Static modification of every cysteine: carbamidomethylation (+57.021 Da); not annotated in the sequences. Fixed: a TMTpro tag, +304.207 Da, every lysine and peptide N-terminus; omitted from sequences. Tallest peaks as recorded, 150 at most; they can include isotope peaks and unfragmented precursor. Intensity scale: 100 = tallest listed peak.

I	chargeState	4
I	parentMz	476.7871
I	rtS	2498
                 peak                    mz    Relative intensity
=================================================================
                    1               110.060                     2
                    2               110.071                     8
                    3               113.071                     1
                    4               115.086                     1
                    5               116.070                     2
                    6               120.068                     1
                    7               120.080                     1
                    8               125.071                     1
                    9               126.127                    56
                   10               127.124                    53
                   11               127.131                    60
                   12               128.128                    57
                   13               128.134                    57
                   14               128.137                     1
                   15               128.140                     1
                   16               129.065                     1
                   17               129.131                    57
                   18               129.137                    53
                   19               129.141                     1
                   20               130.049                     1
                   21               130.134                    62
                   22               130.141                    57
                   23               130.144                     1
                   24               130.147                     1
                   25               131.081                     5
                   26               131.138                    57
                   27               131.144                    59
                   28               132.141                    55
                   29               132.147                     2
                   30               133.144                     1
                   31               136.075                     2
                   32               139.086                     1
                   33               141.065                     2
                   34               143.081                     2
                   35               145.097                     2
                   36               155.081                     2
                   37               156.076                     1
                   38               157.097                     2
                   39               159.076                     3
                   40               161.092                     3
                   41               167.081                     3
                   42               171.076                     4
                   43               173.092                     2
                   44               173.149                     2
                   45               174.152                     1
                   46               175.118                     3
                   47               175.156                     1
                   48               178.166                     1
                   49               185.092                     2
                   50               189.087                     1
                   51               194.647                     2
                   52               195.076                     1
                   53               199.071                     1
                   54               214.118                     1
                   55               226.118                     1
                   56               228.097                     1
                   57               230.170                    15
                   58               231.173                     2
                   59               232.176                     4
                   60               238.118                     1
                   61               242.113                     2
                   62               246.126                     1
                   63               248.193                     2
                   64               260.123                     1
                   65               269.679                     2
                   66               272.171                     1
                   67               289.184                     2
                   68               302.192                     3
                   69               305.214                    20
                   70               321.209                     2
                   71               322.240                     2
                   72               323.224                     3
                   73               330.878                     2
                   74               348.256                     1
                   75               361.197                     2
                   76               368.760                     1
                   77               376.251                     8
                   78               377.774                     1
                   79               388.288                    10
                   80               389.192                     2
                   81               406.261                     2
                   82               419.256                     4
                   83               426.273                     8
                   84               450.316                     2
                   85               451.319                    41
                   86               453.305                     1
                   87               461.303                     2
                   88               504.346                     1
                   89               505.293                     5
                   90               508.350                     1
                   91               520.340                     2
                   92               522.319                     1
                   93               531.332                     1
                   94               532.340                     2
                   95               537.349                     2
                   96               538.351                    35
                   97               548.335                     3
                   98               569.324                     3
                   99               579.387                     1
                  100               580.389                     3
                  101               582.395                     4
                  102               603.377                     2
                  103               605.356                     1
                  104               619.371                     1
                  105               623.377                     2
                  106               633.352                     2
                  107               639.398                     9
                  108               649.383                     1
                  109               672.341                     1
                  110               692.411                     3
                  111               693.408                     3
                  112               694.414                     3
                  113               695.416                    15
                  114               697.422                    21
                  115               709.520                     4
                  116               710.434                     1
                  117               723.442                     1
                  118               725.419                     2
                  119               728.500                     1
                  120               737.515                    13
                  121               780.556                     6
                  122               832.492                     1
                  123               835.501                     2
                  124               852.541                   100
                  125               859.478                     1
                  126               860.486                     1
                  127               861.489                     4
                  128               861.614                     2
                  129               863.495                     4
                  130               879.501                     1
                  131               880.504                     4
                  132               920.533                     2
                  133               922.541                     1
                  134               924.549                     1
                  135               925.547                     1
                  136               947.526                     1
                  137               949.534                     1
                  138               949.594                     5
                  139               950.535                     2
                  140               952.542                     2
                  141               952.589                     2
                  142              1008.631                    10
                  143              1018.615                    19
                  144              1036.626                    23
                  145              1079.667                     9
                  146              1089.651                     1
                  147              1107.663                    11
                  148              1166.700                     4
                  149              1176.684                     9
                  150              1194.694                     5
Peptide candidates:
* KDPSASATSK, probability 99%
Modifications: only the fixed ones; Error: -0.2 ppm; Matched intensity: 81%; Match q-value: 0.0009; Order not fixed by the main ion series: none
Assigned peaks:
- reporter, 126.13
- reporter, 127.12
- reporter, 127.13
- reporter, 128.13
- reporter, 128.13
- reporter, 128.14
- reporter, 128.14
- reporter, 129.13
- reporter, 129.14
- reporter, 129.14
- reporter, 130.13
- reporter, 130.14
- reporter, 130.14
- reporter, 130.15
- int(SA-CO), 131.08
- reporter, 131.14
- reporter, 131.14
- reporter, 132.14
- reporter, 132.15
- reporter, 133.14
- int(SA-H2O), 141.07
- int(AT-CO), 145.10
- int(AT-H2O), 155.08
- int(PS-CO), 157.10
- int(SA), 159.08
- int(TS-CO), 161.09
- int(PS-H2O), 167.08
- int(TS-H2O), 171.08
- int(AT), 173.09
- int(PS), 185.09
- int(TS), 189.09
- int(SAT-H2O), 242.11
- int(SAT), 260.12
- y2^2, 269.68
- cleaved tag, 305.21
- y1, 451.32
- y2-H2O, 520.34
- y2, 538.35
- y3, 639.40
- a1, 709.52
- y4, 710.43
- b1, 737.52
- b2, 852.54
- b3, 949.59
- a4, 1008.63
- b4-H2O, 1018.62
- b4, 1036.63
- a5, 1079.67
- b5-H2O, 1089.65
- b5, 1107.66
- a6, 1166.70
- b6-H2O, 1176.68
- b6, 1194.69

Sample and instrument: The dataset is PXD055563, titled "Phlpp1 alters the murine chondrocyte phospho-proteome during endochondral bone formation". Source species: Mus musculus. Sample conditions: material: chondrocytes; extract: total protein (unenriched); fraction: 12. Digestion enzyme: trypsin. Spectra from Orbitrap Fusion Lumos.